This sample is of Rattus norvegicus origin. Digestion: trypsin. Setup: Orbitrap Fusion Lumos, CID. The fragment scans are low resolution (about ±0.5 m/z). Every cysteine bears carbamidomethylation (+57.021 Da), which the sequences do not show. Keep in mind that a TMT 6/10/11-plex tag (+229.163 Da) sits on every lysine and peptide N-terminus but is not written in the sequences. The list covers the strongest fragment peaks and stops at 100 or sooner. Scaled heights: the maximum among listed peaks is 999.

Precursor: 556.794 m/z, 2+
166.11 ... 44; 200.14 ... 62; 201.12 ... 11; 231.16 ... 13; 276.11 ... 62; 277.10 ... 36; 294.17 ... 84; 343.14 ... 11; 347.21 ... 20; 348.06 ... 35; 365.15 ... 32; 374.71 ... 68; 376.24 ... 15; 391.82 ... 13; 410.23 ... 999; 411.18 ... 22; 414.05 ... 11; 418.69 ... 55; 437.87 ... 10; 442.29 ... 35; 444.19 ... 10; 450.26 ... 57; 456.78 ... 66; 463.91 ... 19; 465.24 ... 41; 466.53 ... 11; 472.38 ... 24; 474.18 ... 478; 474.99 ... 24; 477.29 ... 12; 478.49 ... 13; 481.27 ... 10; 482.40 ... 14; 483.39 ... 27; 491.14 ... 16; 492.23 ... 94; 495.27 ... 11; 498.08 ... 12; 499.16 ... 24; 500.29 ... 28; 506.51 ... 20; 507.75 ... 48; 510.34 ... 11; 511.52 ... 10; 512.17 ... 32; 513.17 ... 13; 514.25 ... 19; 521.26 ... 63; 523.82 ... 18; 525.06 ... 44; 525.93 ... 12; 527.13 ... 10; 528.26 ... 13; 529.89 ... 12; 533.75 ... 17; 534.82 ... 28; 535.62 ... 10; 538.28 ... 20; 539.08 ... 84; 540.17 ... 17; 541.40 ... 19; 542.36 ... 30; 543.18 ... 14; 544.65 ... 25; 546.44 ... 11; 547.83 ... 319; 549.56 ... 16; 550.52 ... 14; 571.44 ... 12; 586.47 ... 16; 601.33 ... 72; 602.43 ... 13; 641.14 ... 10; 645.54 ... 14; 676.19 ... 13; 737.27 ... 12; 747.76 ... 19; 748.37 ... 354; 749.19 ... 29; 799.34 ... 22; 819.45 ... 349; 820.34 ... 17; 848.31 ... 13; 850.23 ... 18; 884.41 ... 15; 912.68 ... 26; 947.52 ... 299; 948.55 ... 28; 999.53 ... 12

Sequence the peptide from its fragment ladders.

The precursor at m/z 556.794, charge 2+, has a neutral mass of 1111.573 Da.

y series, C-terminal residue first, counted from water plus a proton (19.018):
y1 166.11: +147.09 = F
y2 294.17: +128.06 = Q
y3 365.15: +70.98 = A
y4 512.17: +147.02 = F
Spacing between the final y ion and MH+: 600.41 = unidentified residues

For the b series, read from the N-terminus and start from a proton (1.007):
b2 472.38: +471.37 = possibly E + L/I, or N + Q, after taking off the terminal +229.16
b3 601.33: +128.95 = E
b4 748.37: +147.04 = F
b5 819.45: +71.08 = A
b6 947.52: +128.07 = Q
Step from the final b ion to the whole peptide (MH+ - H2O): 147.05 = F

Result: <gap 471.37>EFAQF, incomplete where a mass is shown.

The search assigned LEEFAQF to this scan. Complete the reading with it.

471.37 Da is (+229.16)-LE, whose residues add up to 471.290.
Its calculated mass is 1111.575 Da, and the precursor gives 1111.573.

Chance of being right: 99%
Fragment assignments: 748.37 = b4; 819.45 = b5; 547.83 = p-H2O++; 947.52 = b6; 294.17 = y2; 601.33 = b3; 276.11 = y2-H2O; 166.11 = y1; 348.06 = y3-NH3; 365.15 = y3; 512.17 = y4; 749.19 = b4 iso1; 948.55 = b6 iso1; 472.38 = b2; 820.34 = b5 iso1; 513.17 = y4 iso1; 602.43 = b3 iso1